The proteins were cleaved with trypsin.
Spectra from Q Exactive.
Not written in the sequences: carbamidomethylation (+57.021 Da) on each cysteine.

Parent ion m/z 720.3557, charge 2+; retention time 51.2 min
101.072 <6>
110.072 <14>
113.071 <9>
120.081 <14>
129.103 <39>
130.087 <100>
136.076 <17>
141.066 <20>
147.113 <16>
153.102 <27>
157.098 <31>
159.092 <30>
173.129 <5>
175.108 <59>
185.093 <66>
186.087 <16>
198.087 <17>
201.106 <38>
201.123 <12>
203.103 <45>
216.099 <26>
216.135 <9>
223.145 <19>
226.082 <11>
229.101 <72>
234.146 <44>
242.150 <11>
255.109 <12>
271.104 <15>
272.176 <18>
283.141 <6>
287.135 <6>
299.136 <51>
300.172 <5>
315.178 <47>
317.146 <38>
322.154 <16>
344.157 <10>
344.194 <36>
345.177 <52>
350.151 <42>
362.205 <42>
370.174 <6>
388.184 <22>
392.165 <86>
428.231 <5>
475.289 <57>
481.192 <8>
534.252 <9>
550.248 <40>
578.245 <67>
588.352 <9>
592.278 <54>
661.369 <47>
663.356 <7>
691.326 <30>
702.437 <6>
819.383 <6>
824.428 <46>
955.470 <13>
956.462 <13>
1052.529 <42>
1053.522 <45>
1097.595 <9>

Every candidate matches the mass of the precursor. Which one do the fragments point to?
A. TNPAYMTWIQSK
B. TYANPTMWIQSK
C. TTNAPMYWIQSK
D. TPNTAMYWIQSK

Best fit: C

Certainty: 0.99
Peak identities:
130.087	y1-NH3
392.165	PMY internal
229.101	PM internal
578.245	PMYW internal
185.093	b2-H2O
175.108	a2
475.289	y4
345.177	y3-NH3
299.136	b3-H2O
661.369	y5
824.428	y6
203.103	b2
234.146	y2
1052.529	y8
350.151	YW internal
362.205	y3
129.103	y1-H2O
317.146	b3
201.106	PM-CO internal
344.194	y3-H2O
691.326	PMYWI internal
159.092	imm W
216.099	TN internal
388.184	b4
272.176	WI-CO internal
198.087	TN-H2O internal
136.076	imm Y
186.087	NA internal
322.154	YW-CO internal
147.113	y1
955.470	y7
242.150	IQ internal
216.135	y2-H2O
481.192	MYW internal
101.072	imm Q
819.383	PMYWIQ internal
283.141	NAP internal
287.135	TNA internal
370.174	b4-H2O
428.231	WIQ internal
300.172	WI internal